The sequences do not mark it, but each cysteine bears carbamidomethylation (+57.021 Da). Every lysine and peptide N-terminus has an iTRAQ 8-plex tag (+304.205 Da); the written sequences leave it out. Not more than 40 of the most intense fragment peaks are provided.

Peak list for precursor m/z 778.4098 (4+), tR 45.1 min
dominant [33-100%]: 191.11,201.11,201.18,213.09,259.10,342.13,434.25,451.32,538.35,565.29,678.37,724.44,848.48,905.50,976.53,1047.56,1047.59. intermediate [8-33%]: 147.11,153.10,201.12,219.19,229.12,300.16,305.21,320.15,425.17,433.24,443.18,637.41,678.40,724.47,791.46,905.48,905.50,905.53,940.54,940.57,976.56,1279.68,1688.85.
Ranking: {"EMLLGGAALDATGVPMPN[Deamidated]ETLSVSK": 0.80, "EMLLGGAALDATGVPMPNETLSVSK with an M+1 precursor": 0.05}
Deamidation and a 13C precursor both add about 1 Da.
Source protein: Isopropylmalate dehydrogenase-like domain-containing protein (Ahy_A07g034604, A0A445CCC7); Residues: 55-79; Observed mass: 3109.610 Da
Peaks accounted for (first sequence): 451.32 [y1]; 538.35 [y2]; 637.41 [y3]; 724.44 [y4]; 1279.68 [y9]; 434.25 [b1]; 565.29 [b2]; 678.37 [b3]; 791.46 [b4]; 848.48 [b5]; 905.50 [b6]; 976.53 [b7]; 1047.59 [b8]; 213.09 [int(PN[Deamidated])]; 229.12 [int(LD)]; 342.13 [int(PN[Deamidated]E)]; 443.18 [int(PN[Deamidated]ET)]

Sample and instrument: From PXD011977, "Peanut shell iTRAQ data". Source organism: Arachis hypogaea. The protease used was trypsin. Instrument: TripleTOF 5600.